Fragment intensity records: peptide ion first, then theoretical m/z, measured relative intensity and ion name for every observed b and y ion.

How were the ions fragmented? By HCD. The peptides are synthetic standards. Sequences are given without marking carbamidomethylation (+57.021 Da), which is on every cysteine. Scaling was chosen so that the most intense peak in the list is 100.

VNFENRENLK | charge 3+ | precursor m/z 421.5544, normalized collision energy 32
147.113 70 y1
214.119 26 b2
260.197 25 y2
374.240 10 y3
387.217 40 y6(2+)
451.738 27 y7(2+)
503.282 3 y4
525.272 96 y8(2+)
582.294 100 y9(2+)
659.383 5 y5
773.426 29 y6
902.469 50 y7
1049.537 8 y8

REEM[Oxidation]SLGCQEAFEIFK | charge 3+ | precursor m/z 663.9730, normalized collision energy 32
147.113 68 y1
204.136 6 y3(2+)
281.618 8 b4(2+)
286.151 7 b2
294.181 51 y2
325.134 16 b5(2+)
381.676 4 b6(2+)
407.265 26 y3
410.187 9 b7(2+)
415.194 13 b3
536.308 21 y4
562.229 24 b4
586.276 5 y9(2+)
618.753 11 b10(2+)
649.261 100 b5
683.376 38 y5
754.413 52 y6
762.345 61 b6
819.367 55 b7
883.456 44 y7
979.397 22 b8
1011.515 23 y8
1171.545 5 y9
1228.567 27 y10

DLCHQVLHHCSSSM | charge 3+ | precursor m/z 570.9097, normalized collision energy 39
150.058 100 y1
229.118 10 b2
237.090 34 y2
324.122 1 y3
389.149 7 b3
502.243 5 b8(2+)
526.208 11 b4
570.772 16 b9(2+)
650.787 9 b10(2+)
654.266 30 b5
661.790 1 y11(2+)
694.303 4 b11(2+)
708.244 3 y6
753.335 23 b6
866.419 19 b7
1003.478 14 b8
1140.537 1 b9

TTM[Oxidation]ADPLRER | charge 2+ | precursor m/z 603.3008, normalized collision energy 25
175.119 13 y1
203.103 3 b2
304.162 2 y2
335.703 100 y5(2+)
350.138 2 b3
393.217 2 y6(2+)
421.175 3 b4
428.735 1 y7(2+)
502.253 3 y8(2+)
536.202 46 b5
552.777 2 y9(2+)
670.399 75 y5
785.426 2 y6
856.464 2 y7
902.440 1 b8
1003.499 1 y8
1031.483 8 b9

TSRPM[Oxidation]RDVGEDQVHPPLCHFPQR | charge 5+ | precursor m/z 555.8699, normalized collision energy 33
175.119 15 y1
189.087 2 b2
200.619 6 y3(2+)
274.153 7 y4(2+)
303.178 3 y2
342.682 4 y5(2+)
345.188 3 b3
352.180 3 y8(3+)
384.531 8 y9(3+)
400.230 100 y3
422.698 3 y6(2+)
430.217 3 y10(3+)
430.706 3 b7(2+)
463.240 2 y11(3+)
479.240 3 y7(2+)
480.240 2 b8(2+)
505.926 2 y12(3+)
527.766 20 y8(2+)
542.255 13 b14(3+)
544.268 2 y13(3+)
547.299 31 y4
573.272 4 b10(2+)
574.606 6 b15(3+)
576.293 61 y9(2+)
606.290 4 y15(3+)
630.786 22 b11(2+)
639.313 8 y16(3+)
644.651 12 b17(3+)
644.822 5 y10(2+)
677.655 2 y17(3+)
684.358 11 y5
694.356 3 y11(2+)
694.815 22 b12(2+)
697.995 23 b18(3+)
743.681 4 b19(3+)
744.349 30 b13(2+)
812.878 20 b14(2+)
844.388 3 y6
957.472 2 y7
1054.525 3 y8

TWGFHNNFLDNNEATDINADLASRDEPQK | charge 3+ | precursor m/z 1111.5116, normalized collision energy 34
147.113 23 y1
275.171 11 y2
288.134 50 b2
345.156 35 b3
372.224 100 y3
430.217 7 y7(2+)
465.736 5 y8(2+)
501.267 22 y4
522.278 21 y9(2+)
579.791 5 y10(2+)
615.310 7 y11(2+)
616.294 12 y5
629.283 33 b5
672.331 29 y12(2+)
728.873 19 y13(2+)
730.821 15 b12(2+)
743.326 33 b6
772.395 6 y6
786.387 7 y14(2+)
795.342 16 b13(2+)
836.910 8 y15(2+)
857.369 27 b7
859.427 43 y7
930.464 56 y8
1004.437 43 b8
1043.548 61 y9
1050.993 10 y19(2+)
1117.521 41 b9
1158.575 51 y10
1229.612 49 y11
1232.548 33 b10
1343.655 91 y12
1346.591 23 b11
1416.634 7 b25(2+)
1456.739 30 y13
1460.634 9 b12
1571.766 24 y14
1672.814 19 y15
1743.851 10 y16

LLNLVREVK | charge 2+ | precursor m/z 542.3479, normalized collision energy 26
147.113 28 y1
227.175 33 b2
246.181 53 y2
341.218 22 b3
419.761 7 b7(2+)
429.264 48 y7(2+)
454.302 5 b4
469.295 2 b8(2+)
485.806 32 y8(2+)
531.325 11 y4
630.393 30 y5
709.472 3 b6
743.477 20 y6
838.515 65 b7
857.520 100 y7
937.583 41 b8
970.604 9 y8

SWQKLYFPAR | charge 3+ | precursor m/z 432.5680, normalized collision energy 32
172.108 14 y3(2+)
175.119 31 y1
245.642 2 y4(2+)
246.156 11 y2
274.119 18 b2
322.182 1 b5(2+)
343.209 100 y3
402.177 6 b3
447.763 4 y7(2+)
477.248 1 b7(2+)
490.277 38 y4
511.793 1 y8(2+)
530.272 3 b4
604.832 1 y9(2+)
643.356 13 b5
653.341 38 y5
766.425 32 y6
806.420 7 b6
894.520 4 y7
1022.578 1 y8

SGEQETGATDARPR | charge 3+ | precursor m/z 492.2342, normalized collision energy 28
145.061 22 b2
250.159 20 y4(2+)
274.103 17 b3
402.162 6 b4
422.225 39 y8(2+)
472.749 63 y9(2+)
537.270 89 y10(2+)
601.300 100 y11(2+)
632.252 35 b6
665.821 32 y12(2+)
694.332 21 y13(2+)

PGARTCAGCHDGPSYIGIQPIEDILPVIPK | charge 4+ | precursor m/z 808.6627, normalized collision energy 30
147.113 12 y1
155.081 4 b2
226.119 5 b3
244.166 42 y2
357.250 5 y3
512.308 3 y9(2+)
553.371 25 y5
586.588 7 b17(3+)
592.240 9 b11(2+)
617.376 13 y11(2+)
620.751 8 b12(2+)
666.455 11 y6
712.793 15 b14(2+)
779.539 4 y7
794.325 39 b15(2+)
850.867 26 b16(2+)
879.378 100 b17(2+)
894.566 8 y8
935.920 37 b18(2+)
999.949 41 b19(2+)
1023.608 18 y9
1026.523 4 y28(3+)
1068.446 6 b10
1136.693 4 y10
1183.473 7 b11
1227.052 4 b23(2+)
1233.745 27 y11

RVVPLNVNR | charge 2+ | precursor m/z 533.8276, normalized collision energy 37
175.119 100 y1
226.653 17 b4(2+)
256.177 12 b2
283.195 2 b5(2+)
289.162 9 y2
340.216 4 b6(2+)
355.245 65 b3
356.709 18 y6(2+)
388.230 7 y3
389.750 5 b7(2+)
406.243 3 y7(2+)
452.298 3 b4
502.273 11 y4
565.382 33 b5
615.357 8 y5
679.425 58 b6
712.410 82 y6
778.493 12 b7
811.478 37 y7
892.536 21 b8
910.547 41 y8

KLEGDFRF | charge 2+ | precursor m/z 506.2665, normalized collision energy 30
166.086 4 y1
242.186 10 b2
322.187 9 y2
371.229 7 b3
423.727 5 b7(2+)
428.250 1 b4
442.219 1 y7(2+)
469.256 71 y3
543.277 21 b5
584.283 3 y4
641.304 31 y5
690.346 1 b6
770.347 100 y6
883.431 80 y7

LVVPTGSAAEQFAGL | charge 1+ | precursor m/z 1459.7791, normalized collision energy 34
132.102 3 y1
189.123 14 y2
213.160 100 b2
260.160 7 y3
312.228 28 b3
407.229 13 y4
409.281 10 b4
510.329 5 b5
535.287 18 y5
567.350 9 b6
654.382 17 b7
796.456 27 b9
925.499 17 b10
950.458 6 y10
1051.505 6 y11
1053.557 14 b11
1148.558 60 y12
1200.626 6 b12
1247.627 6 y13

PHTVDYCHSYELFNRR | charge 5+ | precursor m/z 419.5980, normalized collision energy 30
175.119 29 y1
235.119 100 b2
275.635 14 b5(2+)
296.669 9 y4(2+)
336.167 29 b3
353.211 23 y5(2+)
407.876 25 y9(3+)
417.733 13 y6(2+)
461.219 51 y10(3+)
499.264 18 y7(2+)
515.574 39 y11(3+)
542.780 81 y8(2+)
550.262 14 b5
553.916 79 y12(3+)
611.310 80 y9(2+)
691.325 44 y10(2+)